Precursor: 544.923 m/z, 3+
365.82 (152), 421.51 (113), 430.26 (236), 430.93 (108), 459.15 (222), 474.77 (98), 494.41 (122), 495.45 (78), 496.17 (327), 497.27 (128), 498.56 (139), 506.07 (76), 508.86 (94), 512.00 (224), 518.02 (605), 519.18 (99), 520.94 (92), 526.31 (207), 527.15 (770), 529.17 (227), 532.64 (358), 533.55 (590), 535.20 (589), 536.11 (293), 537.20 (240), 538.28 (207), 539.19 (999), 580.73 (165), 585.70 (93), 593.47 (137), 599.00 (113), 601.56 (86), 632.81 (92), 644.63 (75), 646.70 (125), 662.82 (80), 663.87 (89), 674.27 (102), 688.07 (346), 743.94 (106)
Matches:
#1 EESKGNEEHVSM(+15.99)IK	high, 99%
PTMs: oxidation on M12
Chemical formula: C66H109N19O27S
Bonds covered: 4 of 13
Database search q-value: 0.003
Species: Selaginella moellendorffii
Measured neutral mass: 1631.747 Da
Fragment matches:
| m/z | ion |
|---|---|
| 430.26 | y7^2 or y11^3 |
| 494.41 | y4 |
| 520.94 | b9^2 |
| 539.19 | parent-18^3 |
| 593.47 | y5 |
| 644.63 | y11^2 |
| 688.07 | y12^2 |

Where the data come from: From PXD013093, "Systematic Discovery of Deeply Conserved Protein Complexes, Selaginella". Derived from Selaginella moellendorffii. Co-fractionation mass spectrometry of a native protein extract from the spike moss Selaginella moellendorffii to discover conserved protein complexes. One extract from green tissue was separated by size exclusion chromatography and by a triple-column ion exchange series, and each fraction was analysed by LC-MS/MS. Sample conditions: run type: fraction series; material: green tissue; extract: native protein extract, size exclusion chromatography; fraction: SEC fraction 04. The proteins had been digested by trypsin. Recorded on Orbitrap Fusion Lumos. Fragments were measured at unit resolution, so match them within 0.5 m/z.